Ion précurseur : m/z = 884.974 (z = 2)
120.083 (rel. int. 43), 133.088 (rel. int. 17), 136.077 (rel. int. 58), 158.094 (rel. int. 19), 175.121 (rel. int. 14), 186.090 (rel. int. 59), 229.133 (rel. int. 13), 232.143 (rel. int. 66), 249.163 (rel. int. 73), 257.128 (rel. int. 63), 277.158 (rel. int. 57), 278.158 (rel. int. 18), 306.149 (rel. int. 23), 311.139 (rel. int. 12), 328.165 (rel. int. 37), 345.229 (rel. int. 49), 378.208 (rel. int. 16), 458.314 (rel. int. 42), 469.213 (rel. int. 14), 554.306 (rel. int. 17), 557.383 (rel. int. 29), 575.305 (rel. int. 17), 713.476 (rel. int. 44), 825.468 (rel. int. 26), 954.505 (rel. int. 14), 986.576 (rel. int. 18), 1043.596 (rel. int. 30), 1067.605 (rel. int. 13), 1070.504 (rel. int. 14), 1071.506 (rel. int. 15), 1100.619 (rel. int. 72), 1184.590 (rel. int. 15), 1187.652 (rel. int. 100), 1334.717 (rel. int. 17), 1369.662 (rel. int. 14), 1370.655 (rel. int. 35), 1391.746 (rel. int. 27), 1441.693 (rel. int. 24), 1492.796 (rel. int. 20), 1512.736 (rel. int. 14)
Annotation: F immonium 120.083; Y immonium 136.077; y1-17 158.094; y1 175.121; y2 232.143; a2 249.163; b2 277.158; internal TGF 306.149; y3 345.229; b3 378.208; y4 458.314; y5 557.383; y7 713.476; y10 986.576; y11 1043.596; y12 1100.619; y13 1187.652; y14 1334.717; y15 1391.746; y16 1492.796
Best hit: YLTGFSGGTGDGVVIIGR
Confidence: 0.99
Next best: none in contention
Formula: C79H125N21O25; Share of listed intensity explained: 64%; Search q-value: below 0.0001; Stretches of unproven order: Y1-L2, T9-D11, G12-V13

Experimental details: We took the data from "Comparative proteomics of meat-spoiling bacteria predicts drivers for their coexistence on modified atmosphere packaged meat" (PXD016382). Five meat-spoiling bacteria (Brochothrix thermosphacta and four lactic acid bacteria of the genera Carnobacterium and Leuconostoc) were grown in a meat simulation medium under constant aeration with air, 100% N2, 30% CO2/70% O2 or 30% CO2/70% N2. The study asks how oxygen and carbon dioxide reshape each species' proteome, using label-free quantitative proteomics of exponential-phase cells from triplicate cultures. The sample: material: bacterial cells; medium: meat simulation medium; time: exponential growth phase. Digestion: trypsin. Data were collected with HCD fragmentation on Q Exactive HF-X.